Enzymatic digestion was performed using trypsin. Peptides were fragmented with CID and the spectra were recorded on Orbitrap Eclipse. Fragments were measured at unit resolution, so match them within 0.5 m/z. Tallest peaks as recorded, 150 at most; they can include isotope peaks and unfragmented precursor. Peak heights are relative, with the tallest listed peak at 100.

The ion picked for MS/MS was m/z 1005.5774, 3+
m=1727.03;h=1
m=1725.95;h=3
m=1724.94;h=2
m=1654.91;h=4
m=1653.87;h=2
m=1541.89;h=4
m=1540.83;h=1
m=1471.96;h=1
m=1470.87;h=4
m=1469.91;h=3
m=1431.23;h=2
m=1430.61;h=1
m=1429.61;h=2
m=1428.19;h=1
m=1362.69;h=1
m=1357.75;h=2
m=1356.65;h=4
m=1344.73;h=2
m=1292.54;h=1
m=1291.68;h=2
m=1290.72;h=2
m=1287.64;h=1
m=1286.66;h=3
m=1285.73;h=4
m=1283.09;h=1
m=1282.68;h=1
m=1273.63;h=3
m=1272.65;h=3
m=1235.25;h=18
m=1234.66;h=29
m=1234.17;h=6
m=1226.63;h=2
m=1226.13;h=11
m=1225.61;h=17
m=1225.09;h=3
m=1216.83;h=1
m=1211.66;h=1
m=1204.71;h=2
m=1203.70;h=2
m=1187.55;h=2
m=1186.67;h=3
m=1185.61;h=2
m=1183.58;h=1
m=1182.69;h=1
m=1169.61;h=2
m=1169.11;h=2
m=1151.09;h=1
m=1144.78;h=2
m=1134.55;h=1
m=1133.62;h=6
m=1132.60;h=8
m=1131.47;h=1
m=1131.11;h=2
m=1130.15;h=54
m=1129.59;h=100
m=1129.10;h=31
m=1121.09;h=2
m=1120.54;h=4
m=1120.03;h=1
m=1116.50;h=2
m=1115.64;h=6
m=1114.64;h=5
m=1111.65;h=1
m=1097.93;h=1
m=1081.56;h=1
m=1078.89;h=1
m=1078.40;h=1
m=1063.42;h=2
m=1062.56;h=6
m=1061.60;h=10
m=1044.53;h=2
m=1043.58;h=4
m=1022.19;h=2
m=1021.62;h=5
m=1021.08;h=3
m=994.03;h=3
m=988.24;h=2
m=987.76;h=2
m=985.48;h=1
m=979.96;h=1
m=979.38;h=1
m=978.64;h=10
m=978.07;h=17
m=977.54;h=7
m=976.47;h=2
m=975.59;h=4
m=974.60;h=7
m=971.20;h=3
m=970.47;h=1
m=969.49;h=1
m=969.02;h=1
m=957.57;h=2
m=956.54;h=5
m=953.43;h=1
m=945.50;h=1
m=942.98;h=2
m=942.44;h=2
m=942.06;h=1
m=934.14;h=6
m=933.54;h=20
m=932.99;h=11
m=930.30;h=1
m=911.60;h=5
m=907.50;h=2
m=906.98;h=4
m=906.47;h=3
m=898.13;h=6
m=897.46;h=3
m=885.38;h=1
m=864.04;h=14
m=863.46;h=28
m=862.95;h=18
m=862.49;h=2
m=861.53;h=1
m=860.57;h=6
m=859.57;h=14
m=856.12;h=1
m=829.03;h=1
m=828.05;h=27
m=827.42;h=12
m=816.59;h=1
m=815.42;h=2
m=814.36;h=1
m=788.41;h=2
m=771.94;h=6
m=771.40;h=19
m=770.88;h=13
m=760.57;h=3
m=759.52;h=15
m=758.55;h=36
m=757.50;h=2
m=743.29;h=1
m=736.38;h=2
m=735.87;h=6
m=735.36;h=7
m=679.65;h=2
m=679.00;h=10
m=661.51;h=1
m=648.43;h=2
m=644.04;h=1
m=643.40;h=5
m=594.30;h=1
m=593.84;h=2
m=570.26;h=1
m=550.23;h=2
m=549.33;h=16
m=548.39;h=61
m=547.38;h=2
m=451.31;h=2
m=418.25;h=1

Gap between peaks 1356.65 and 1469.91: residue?
It works out to 113.26, which fits leucine or isoleucine (L/I) (residue mass 113.08).

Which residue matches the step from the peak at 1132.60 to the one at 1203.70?
With a residue mass of 71.04, alanine (A) matches the gap of 71.10.

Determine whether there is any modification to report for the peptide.
Yes, specifically a TMTpro tag on the N-terminus and a TMTpro tag on K25.

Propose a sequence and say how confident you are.
#1 [+304.2071]-LTEPAADLAVALALASAASDTPLPK[+304.2071], 98%

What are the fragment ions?
548.39 (y2), 549.33 (y2 isotope), 679.00 (b11++), 758.55 (y4), 759.52 (y4 isotope), 771.40 (b13++), 827.42 (b14++), 859.57 (y5), 860.57 (y5 isotope), 863.46 (b15++), 932.99 (b17-H2O++), 956.54 (y6-H2O), 974.60 (y6), 975.59 (y6 isotope), 977.54 (b18++), 1021.08 (b19++), 1043.58 (y7-H2O), 1044.53 (y7-H2O isotope), 1061.60 (y7), 1062.56 (y7 isotope), 1114.64 (y8-H2O), 1129.59 (b21++), 1132.60 (y8), 1133.62 (y8 isotope), 1203.70 (y9), 1204.71 (y9 isotope), 1225.61 (b23-H2O++ or b23-NH3++), 1234.66 (b23++), 1272.65 (y10-H2O), 1273.63 (y10-H2O isotope), 1285.73 (b10), 1286.66 (b10 isotope), 1290.72 (y10), 1291.68 (y10 isotope), 1356.65 (b11), 1357.75 (b11 isotope), 1469.91 (b12), 1470.87 (b12 isotope), 1653.87 (b14)

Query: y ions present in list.
y2, y4, y5, y6, y7, y8, y9 and y10.

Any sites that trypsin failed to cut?
Missed sites: 0.